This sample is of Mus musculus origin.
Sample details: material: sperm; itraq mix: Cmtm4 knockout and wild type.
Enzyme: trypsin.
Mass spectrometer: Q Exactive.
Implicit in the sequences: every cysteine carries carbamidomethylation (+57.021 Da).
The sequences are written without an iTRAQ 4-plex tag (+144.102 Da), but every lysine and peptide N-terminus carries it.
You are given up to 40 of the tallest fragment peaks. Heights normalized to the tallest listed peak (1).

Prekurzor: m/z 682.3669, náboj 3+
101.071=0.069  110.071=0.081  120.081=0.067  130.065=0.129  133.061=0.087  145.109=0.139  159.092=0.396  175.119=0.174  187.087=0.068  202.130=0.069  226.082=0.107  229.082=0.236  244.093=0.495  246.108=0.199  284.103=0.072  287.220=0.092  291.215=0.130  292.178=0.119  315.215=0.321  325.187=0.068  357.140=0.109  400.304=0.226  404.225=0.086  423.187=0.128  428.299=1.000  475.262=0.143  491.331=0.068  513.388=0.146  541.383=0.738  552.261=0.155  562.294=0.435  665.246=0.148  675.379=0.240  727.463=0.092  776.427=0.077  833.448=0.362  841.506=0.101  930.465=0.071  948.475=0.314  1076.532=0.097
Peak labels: 428.30 b(3), 541.38 b(4), 244.09 internal QD, 562.29 y(5), 159.09 imm. W, 833.45 y(8), 315.22 b(2), 948.48 y(9), 675.38 y(6), 400.30 a(3), 175.12 y(1), 513.39 a(4), 475.26 y(4), 145.11 cleaved tag, 841.51 b(6), 1076.53 y(10), 727.46 b(5), 287.22 a(2), 404.23 y(3), 776.43 y(7), 930.47 y(9)-H2O, 202.13 b(1), 101.07 imm. Q
Ranked matches:
1. GLLLWNQQDGTLSATQR (near certain, 99%)
Modified residues: only the fixed ones; Elemental formula: C86[13C]3H145N26[15N]O28; Calculated mass: 2044.0823 Da; Error: -1.7 ppm; Intensity explained: 75%; Bonds covered: 15 of 16; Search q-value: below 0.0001; Order not shown by the fragments: T15-Q16